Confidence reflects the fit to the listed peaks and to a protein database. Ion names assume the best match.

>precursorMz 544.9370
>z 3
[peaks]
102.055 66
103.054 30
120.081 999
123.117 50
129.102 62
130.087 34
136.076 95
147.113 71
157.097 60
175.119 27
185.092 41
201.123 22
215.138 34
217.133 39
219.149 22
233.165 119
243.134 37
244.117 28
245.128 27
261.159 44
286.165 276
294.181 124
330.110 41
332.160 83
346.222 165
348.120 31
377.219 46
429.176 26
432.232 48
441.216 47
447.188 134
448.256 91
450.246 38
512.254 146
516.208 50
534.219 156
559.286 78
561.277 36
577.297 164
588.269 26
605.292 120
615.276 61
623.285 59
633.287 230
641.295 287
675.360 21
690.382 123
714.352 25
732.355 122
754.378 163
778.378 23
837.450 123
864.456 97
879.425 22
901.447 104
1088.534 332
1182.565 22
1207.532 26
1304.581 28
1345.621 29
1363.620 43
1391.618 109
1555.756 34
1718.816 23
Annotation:
mz,ion
147.113,y1
294.181,y2
441.216,y3
512.254,y4
641.295,y5
754.378,y6
901.447,y7
185.092,b2
332.160,b3
534.219,b5
633.287,b6
732.355,b7
879.425,b8
129.102,y1-H2O
130.087,y1-NH3
377.219,y3-CH4SO
448.256,y4-CH4SO
577.297,y5-CH4SO
623.285,y5-H2O
690.382,y6-CH4SO
837.450,y7-CH4SO
516.208,b5-H2O
615.276,b6-H2O
157.097,a2
605.292,a6
215.138,int. LE-CO
217.133,int. PF-CO
233.165,int. FL-CO
243.134,int. LE
245.128,int. PF
261.159,int. FL
330.110,int. EAM[Oxidation]-H2O
348.120,int. EAM[Oxidation]
447.188,int. PFSD
102.055,imm(E)
120.081,imm(F)
Best hit: SPFSDVVFLEAM[Oxidation]FK 98%
Modified residues: oxidation on M12; Monoisotopic mass: 1631.7905 Da; Error: -0.8 ppm; Share of listed intensity explained: 70%; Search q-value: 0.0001; From protein: NADH dehydrogenase [ubiquinone] 1 alpha subcomplex subunit 10, mitochondrial (ndufa10, Q6PBM0); Residues: 162-175; Organism: Danio rerio; Stretches of unproven order: S1-P2, S4-D5

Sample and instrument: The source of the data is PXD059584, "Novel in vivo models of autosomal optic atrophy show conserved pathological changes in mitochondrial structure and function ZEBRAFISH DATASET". Taxonomy: Danio rerio. Sample conditions: material: larval heads. The proteins were cleaved with trypsin. The instrument used was Q Exactive. Multiply charged fragments may be listed at their singly charged m/z, since the data were charge-deconvoluted.